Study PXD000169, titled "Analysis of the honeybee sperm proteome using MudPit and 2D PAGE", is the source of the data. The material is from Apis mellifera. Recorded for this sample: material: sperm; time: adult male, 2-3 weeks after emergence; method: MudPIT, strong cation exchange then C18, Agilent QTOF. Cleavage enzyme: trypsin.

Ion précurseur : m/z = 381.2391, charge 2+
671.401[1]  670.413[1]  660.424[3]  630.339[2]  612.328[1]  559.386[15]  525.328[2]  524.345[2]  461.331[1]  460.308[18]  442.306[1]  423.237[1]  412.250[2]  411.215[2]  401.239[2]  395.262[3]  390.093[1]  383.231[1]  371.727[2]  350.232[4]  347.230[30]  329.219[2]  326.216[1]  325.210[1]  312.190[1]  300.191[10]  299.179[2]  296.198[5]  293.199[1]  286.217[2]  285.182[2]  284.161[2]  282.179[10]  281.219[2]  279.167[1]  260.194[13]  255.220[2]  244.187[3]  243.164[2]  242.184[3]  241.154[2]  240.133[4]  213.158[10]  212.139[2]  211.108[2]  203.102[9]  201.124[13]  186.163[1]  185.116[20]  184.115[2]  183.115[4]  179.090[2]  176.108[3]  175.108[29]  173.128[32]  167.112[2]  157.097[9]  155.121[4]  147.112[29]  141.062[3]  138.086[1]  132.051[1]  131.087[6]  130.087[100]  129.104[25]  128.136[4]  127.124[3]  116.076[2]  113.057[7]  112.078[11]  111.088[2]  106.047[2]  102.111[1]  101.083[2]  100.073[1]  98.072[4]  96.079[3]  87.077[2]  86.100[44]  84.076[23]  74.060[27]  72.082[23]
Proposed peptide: TTVLSLK (almost certain, 99%)
Modified residues: none
Calculated mass: 760.4695 Da
Intensity explained: 66%
Source protein: Triokinase/FMN cyclase (413697, A0A7M7R9E1)
Location: 293-299
Protein's organism: Apis mellifera
Neutral mass: 760.464 Da
Cleavage: one end was not made by the enzyme
Order not fixed by the main ion series: none
Interpreted peaks:
m/z 72.082: imm V
m/z 74.060: a_1+
m/z 129.104: y_1-H2O+
m/z 130.087: y_1-NH3+
m/z 131.087: y_1-NH3+ 13C
m/z 147.112: y_1+
m/z 173.128: int(TV-CO)
m/z 175.108: a_2+
m/z 176.108: a_2+ 13C
m/z 183.115: int(TV-H2O)
m/z 201.124: int(TV)
m/z 203.102: b_2+
m/z 213.158: int(VL)
m/z 242.184: y_2-H2O+
m/z 243.164: y_2-NH3+
m/z 260.194: y_2+
m/z 282.179: int(VLS-H2O)
m/z 284.161: b_3-H2O+
m/z 300.191: int(VLS)
m/z 329.219: y_3-H2O+
m/z 347.230: y_3+
m/z 401.239: int(TVLS)
m/z 442.306: y_4-H2O+
m/z 460.308: y_4+
m/z 559.386: y_5+
m/z 660.424: y_6+